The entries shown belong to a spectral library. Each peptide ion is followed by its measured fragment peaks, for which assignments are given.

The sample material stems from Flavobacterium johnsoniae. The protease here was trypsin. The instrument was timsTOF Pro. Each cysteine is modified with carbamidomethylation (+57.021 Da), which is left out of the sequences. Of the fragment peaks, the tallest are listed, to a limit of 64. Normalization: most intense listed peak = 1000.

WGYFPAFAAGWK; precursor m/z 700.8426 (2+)
245.106 : 40
261.159 : 31
274.179 : 32
283.144 : 50
312.178 : 34
316.154 : 55
356.170 : 31
359.200 : 40
362.153 : 87
390.147 : 47
407.169 : 226 = b3
413.194 : 30
424.732 : 53
425.251 : 68
461.251 : 35 = y4
468.046 : 41
487.204 : 56
497.762 : 35 = y9++
498.259 : 65
504.231 : 36
515.265 : 67 = y5-NH3
526.235 : 129
532.291 : 79 = y5
537.217 : 77
545.321 : 36
554.243 : 69 = b4
599.305 : 30
604.288 : 32
613.133 : 33
614.294 : 56
637.759 : 31
643.880 : 33
661.269 : 35
678.354 : 34
679.358 : 132 = y6
691.915 : 39
702.858 : 40
716.437 : 123
750.396 : 108 = y7
781.356 : 76
791.381 : 34
808.461 : 38
815.417 : 229
825.392 : 30
827.408 : 42
828.520 : 54
830.533 : 34
847.450 : 1000 = y8
863.438 : 33
871.468 : 33
872.399 : 30
912.524 : 30
994.519 : 269 = y9
997.536 : 48
1025.566 : 31
1029.549 : 51
1040.483 : 35
1126.625 : 34
1142.583 : 47
1157.579 : 103 = y10
1214.600 : 178 = y11
1383.647 : 441
1385.661 : 83
1401.688 : 259
Probability: 99%

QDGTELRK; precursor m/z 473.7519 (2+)
242.184 : 15
288.203 : 47
303.214 : 20 = y2
321.110 : 15
339.133 : 25
343.204 : 25 = y6-H2O++
352.208 : 36 = y6++
357.136 : 22
363.695 : 15
366.144 : 25
374.678 : 16
376.710 : 16
381.164 : 18
381.246 : 38
385.135 : 65 = b4-NH3
392.184 : 33 = b7-NH3++
398.290 : 16 = y3-H2O
407.679 : 20
409.728 : 16 = y7++
416.298 : 101 = y3
417.238 : 41
450.150 : 20
455.184 : 19
455.741 : 50
464.749 : 237 = parent-H2O++
466.123 : 19
491.214 : 37
496.168 : 45
499.336 : 15
513.193 : 37 = b5-H2O
527.329 : 44 = y4-H2O
529.311 : 15
539.292 : 16
545.254 : 22
545.339 : 187 = y4
557.333 : 40
558.312 : 20
575.311 : 119
585.339 : 15
591.251 : 19
612.330 : 15
628.374 : 24 = y5-H2O
646.384 : 78 = y5
668.377 : 15
686.378 : 23 = y6-NH3
687.283 : 17
703.412 : 347 = y6
716.368 : 20
717.165 : 19
733.230 : 49
763.413 : 15
772.400 : 16
782.366 : 18 = b7-H2O
797.526 : 43
801.390 : 49
802.379 : 34
817.396 : 15
818.441 : 190 = y7
828.408 : 24
833.395 : 18
911.441 : 190
929.472 : 1000
935.544 : 19
946.492 : 196 = parent
Probability: 99%